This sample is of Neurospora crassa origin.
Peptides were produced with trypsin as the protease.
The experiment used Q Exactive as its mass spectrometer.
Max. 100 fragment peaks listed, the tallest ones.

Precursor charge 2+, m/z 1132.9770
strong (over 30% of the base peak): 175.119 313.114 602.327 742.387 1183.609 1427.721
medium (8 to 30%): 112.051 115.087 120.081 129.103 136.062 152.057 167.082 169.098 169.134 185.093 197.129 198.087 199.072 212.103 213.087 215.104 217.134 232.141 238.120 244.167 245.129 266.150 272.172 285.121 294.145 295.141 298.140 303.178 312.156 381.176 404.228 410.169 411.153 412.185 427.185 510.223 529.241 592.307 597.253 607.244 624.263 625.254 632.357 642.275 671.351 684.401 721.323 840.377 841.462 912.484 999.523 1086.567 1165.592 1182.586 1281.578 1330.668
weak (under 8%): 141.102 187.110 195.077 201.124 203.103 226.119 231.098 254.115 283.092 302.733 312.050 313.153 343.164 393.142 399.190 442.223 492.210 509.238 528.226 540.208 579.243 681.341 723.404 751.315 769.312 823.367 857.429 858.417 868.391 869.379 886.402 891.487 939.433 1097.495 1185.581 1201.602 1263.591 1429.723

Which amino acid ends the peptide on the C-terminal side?
It is arginine (R).

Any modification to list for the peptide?
Yes. To be listed: phosphorylation on T5 and phosphorylation on S15.

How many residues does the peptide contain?
The peptide has 21 residues.

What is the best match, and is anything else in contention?
ETVDT[Phospho]NPFPSSAVAS[Phospho]PTTAGR (probable)

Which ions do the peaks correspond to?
{"y6": 602.327, "y13-H3PO4": 1183.609, "y8-H3PO4": 742.387, "y15-H3PO4": 1427.721, "y1": 175.119, "y3": 303.178, "y2": 232.141, "y9-H3PO4": 841.462, "y13": 1281.578, "PF-CO internal": 217.134, "y7-H3PO4": 671.351, "b3-H2O": 312.156, "b2-H2O": 213.087, "y4": 404.228, "b4-H2O": 427.185, "y11-H3PO4": 999.523, "y10-H3PO4": 912.484, "immonium F": 120.081, "PF internal": 245.129, "b6-H3PO4": 642.275, "y13-H3PO4^2": 592.307, "VD internal": 215.104, "PS-H2O internal": 167.082, "y14-H3PO4": 1330.668, "PS internal": 185.093, "NP internal": 212.103, "y12-H3PO4": 1086.567, "b5-H3PO4": 528.226, "a2": 203.103, "y7-H2O": 751.315, "b8-H3PO4": 886.402, "b2": 231.098, "y11": 1097.495, "y9": 939.433, "TV internal": 201.124, "VD-CO internal": 187.110, "PSSA internal": 343.164}

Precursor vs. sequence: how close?
The m/z calculates to 1132.9772, so the error is -0.2 ppm.

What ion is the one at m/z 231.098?
m/z: 231.098 | Ion: b2 | Description: the first 2 residues (ET), charge 1+

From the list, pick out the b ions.
b2.